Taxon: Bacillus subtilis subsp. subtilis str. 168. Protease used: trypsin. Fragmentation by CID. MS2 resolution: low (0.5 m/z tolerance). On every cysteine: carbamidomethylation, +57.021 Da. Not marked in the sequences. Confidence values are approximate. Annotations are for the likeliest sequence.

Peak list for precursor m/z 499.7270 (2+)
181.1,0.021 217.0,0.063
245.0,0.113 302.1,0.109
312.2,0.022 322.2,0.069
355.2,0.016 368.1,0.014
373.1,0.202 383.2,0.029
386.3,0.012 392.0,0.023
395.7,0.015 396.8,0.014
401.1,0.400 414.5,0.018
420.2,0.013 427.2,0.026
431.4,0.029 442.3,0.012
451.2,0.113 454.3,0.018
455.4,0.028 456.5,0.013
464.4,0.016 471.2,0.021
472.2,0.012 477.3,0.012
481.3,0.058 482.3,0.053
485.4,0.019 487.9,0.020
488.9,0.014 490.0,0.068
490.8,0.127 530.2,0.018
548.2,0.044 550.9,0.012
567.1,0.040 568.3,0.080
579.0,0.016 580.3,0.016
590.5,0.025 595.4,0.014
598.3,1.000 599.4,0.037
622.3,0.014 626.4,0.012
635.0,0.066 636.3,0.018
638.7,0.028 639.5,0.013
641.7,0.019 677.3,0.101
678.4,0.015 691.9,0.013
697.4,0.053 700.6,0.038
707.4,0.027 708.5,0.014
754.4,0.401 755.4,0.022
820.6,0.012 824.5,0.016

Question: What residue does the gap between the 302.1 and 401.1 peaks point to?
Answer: The gap comes to 99.0. The residue that fits is valine (V), residue mass 99.1.

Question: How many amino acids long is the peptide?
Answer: The peptide has 8 residues.

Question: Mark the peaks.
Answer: y2 +FR (322.2), y3 +E (451.2), y4 +F (598.3), y5 +V (697.4), y6 +G (754.4), b2 +DE (245.0), b3 +G (302.1), b4 +V (401.1), b5 +F (548.2), b6 +E (677.3), b4-H2O (383.2), a2 (217.0), a4 (373.1), precursor-H2O²⁺ (490.8), y4 M+1 (599.4), b6 M+1 (678.4), y6 M+1 (755.4)

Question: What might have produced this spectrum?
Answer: DEGVFEFR
Estimated confidence: high